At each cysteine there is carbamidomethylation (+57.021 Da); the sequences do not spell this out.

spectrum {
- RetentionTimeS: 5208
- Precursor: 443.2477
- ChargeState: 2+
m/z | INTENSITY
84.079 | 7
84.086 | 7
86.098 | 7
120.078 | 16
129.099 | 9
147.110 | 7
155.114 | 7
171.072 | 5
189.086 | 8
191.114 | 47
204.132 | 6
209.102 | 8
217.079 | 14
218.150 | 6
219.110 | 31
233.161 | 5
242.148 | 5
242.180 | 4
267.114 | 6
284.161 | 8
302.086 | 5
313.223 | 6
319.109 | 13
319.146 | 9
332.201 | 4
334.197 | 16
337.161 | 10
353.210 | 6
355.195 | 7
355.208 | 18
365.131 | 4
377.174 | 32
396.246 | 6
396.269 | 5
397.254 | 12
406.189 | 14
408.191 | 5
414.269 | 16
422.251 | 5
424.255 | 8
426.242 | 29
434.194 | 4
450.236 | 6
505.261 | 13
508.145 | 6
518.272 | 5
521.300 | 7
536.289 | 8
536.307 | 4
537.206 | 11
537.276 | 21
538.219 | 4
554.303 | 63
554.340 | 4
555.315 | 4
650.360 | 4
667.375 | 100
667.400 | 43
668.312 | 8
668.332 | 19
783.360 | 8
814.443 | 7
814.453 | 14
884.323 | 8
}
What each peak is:
218.15,y2
355.21,y3
426.24,y4
554.30,y5
667.40,y6
334.20,y6++
814.45,y7
219.11,b2
332.20,b3
537.28,y5-NH3
650.36,y6-NH3
337.16,internal QAH
86.10,Imm-L/I
120.08,Imm-F
Leading candidate: AFIQAHAK (confidence 99%)
Modified residues: none; Precursor error: -6.8 ppm; Explained intensity: 35%; Bonds covered: 6 of 7; From protein: DNA gyrase subunit B (gyrB, P55992); Location: 759-766; Neutral mass: 884.481 Da

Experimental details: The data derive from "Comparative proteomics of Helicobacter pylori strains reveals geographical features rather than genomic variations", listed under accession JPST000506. Sample conditions: organism: Helicobacter pylori. Proteins were subjected to digestion with trypsin.